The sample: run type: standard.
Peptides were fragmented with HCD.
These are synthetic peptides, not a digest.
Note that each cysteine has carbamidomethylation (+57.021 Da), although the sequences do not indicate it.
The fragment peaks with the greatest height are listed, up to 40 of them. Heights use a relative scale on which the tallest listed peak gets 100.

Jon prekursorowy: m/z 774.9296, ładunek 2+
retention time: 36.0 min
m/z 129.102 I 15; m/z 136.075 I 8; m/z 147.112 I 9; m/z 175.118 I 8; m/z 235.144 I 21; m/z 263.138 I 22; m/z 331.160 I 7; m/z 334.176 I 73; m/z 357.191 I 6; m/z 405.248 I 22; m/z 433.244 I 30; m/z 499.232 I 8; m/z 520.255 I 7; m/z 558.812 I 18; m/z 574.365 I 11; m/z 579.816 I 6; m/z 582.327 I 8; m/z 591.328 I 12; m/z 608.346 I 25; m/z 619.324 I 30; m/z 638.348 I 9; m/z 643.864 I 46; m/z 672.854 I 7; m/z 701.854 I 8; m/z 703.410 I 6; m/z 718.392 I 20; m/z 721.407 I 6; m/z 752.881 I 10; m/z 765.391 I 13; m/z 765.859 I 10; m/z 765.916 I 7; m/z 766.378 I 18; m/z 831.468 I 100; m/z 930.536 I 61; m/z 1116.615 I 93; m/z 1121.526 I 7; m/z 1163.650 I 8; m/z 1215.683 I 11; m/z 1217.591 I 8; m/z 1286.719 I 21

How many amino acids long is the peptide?
Length: 14 residues.

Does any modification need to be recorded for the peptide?
No modifications to list.

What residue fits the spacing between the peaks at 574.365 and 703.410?
Taking the difference yields 129.045, in agreement with glutamate (E), residue mass 129.043.

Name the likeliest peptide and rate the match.
#1 YVAVWVGAEVRTAK (0.99)

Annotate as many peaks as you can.
y1-H2O = 129.102, imm Y = 136.075, y1 = 147.112, a2 = 235.144, b2 = 263.138, b3 = 334.176, int(AVW) = 357.191, a4 = 405.248, b4 = 433.244, y10++ = 558.812, y5 = 574.365, a5 = 591.328, y11++ = 608.346, b5 = 619.324, y12++ = 643.864, y6 = 703.410, b6 = 718.392, y8 = 831.468, y9 = 930.536, y10 = 1116.615, y11 = 1215.683, y12 = 1286.719

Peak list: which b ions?
b2, b3, b4, b5 and b6.

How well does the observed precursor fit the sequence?
theoretical_mz=774.9303; error=-0.9 ppm.

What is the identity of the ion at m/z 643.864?
m/z 643.864 is due to y12++, that is, the last 12 residues (AVWVGAEVRTAK), charge 2+.